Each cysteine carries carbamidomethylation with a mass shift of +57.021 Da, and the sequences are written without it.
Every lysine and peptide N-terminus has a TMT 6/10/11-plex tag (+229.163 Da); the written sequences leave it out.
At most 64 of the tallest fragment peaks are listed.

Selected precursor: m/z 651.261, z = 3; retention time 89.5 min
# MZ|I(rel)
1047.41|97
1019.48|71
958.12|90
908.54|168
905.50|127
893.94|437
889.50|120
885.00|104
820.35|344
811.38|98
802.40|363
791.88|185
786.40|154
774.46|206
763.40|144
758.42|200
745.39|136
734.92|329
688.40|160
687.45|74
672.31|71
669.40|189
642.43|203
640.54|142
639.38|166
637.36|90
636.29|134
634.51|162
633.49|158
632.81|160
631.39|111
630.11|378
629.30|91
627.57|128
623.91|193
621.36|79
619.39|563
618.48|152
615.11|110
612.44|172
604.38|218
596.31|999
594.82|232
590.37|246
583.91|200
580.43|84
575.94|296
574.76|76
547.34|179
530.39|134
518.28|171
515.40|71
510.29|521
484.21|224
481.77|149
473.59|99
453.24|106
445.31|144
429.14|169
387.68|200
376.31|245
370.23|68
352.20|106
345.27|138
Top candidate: DPGMGAMGGM(+31.99)GGGMGGGM(+15.99)F
Probability: 30%
Fragment assignments: b1 at 345.27, y3-H2O at 352.20, y3 at 370.23, y5 at 484.21, b10-H2O++ at 574.76, b10++ at 583.91, b11++ or b4-H2O at 612.44, y6 at 615.11, b4 at 630.11, b13++ or b5-H2O at 669.40, y7 at 672.31, b5 at 687.45, b14++ at 734.92, b6 at 758.42, b15++ at 763.40, y9 at 786.40, b16++ at 791.88, b17++ at 820.35, b7 at 889.50, b18++ at 893.94

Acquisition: Organism(s): Homo sapiens. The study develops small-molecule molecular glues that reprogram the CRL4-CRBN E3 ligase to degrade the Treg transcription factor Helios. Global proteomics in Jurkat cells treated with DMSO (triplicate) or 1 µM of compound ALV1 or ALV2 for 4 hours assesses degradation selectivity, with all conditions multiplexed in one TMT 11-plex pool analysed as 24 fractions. Conditions of this sample: run type: fraction series; strain: Jurkat; material: cells; health: T-cell acute lymphoblastic leukemia cell line; time: 4 hours; tmt channels: vehicle (DMSO) x3, ALV1 1 µM, ALV2 1 µM; fraction: 12. Digestion: trypsin. Fragmentation: CID; instrument: Orbitrap Fusion Lumos. Fragment masses are of low resolution, good to about 0.5 m/z.